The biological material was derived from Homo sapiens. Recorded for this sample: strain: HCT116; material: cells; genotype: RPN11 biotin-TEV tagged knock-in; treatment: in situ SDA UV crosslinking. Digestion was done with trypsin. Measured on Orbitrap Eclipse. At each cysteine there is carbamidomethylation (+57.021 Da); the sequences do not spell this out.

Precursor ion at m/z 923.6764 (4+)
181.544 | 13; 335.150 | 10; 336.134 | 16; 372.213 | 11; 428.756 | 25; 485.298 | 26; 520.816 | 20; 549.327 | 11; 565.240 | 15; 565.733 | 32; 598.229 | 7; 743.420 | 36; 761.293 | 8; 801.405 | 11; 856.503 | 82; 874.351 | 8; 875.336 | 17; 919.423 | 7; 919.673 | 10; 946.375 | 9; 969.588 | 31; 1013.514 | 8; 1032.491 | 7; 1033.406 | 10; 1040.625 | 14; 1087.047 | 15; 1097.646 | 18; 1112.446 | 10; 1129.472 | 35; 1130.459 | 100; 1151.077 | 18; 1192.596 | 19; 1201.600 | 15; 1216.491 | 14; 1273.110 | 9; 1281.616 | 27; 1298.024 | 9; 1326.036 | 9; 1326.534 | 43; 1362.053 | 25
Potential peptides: no peptide assigned